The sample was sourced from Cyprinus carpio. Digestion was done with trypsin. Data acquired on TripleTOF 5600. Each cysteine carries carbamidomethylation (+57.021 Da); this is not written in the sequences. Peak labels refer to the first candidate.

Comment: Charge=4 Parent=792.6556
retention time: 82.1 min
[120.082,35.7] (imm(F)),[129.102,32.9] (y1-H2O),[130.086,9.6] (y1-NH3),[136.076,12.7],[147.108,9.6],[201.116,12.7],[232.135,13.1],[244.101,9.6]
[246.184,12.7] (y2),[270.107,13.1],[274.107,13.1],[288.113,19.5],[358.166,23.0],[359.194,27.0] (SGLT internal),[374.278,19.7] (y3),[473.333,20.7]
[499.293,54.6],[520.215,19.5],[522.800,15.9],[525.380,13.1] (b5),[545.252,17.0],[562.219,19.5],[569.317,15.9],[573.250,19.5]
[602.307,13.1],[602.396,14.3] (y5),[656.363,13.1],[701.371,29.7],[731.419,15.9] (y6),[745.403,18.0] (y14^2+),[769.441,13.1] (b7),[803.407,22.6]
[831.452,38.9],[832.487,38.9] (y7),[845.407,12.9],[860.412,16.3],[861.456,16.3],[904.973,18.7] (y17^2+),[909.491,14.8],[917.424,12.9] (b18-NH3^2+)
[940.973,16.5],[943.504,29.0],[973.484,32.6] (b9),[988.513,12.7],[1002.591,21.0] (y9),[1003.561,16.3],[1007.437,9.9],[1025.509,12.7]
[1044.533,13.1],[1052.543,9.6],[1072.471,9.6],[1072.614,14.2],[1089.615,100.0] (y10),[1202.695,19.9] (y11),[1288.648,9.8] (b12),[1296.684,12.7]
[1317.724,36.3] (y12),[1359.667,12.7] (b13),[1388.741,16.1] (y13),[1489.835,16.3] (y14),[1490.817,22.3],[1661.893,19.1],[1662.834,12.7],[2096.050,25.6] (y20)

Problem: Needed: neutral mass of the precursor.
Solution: It is 3166.593 Da, since (m/z − 1.00728) × 4 gives that value.

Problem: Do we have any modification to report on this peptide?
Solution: Yes - oxidation on M8.

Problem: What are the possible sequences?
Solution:
- LKGILEDM(ox)GVTDAFGDTADLSGLTEEVKVK (near certain, 99%)

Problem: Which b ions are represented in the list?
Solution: b5, b7, b9, b12 and b13.

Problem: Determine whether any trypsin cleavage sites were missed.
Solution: 2 in total, after K2 and K28.

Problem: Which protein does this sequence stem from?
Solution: Alpha-1-antitrypsin homolog (P32759), residues 278 to 307 (not unique: other genes encoding it, 5).

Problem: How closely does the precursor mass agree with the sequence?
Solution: The expected m/z is 792.6562, making the error -0.7 ppm.